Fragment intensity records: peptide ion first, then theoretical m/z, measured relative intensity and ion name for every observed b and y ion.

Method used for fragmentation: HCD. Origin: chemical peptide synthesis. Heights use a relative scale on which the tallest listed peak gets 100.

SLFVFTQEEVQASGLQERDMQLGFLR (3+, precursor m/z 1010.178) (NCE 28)
175.119 22 y1
201.123 41 b2
348.192 100 b3
825.425 24 y14^2+
860.944 12 y15^2+
864.476 18 y7
924.973 18 y16^2+
974.507 32 y17^2+
979.503 15 y8
1039.028 14 y18^2+
1103.550 28 y19^2+
1167.579 20 y20^2+
1218.103 56 y21^2+
1264.647 12 y10
1291.637 59 y22^2+
1297.631 30 b23^2+

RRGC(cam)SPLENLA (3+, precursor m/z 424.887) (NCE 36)
203.139 6 y2
309.150 33 b5^2+
357.677 7 b6^2+
414.219 45 b7^2+
478.740 100 b8^2+
535.762 74 b9^2+
827.430 5 b7
956.473 4 b8

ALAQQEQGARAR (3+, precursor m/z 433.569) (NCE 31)
175.119 3 y1
185.128 15 b2
246.156 1 y2
256.166 1 b3
265.662 1 y5^2+
329.691 5 y6^2+
394.212 6 y7^2+
402.257 1 y3
458.241 20 y8^2+
512.283 1 b5
522.271 19 y9^2+
527.275 1 b10^2+
530.316 1 y5
557.789 100 y10^2+
614.331 5 y11^2+
658.374 1 y6
787.417 1 y7
915.476 1 y8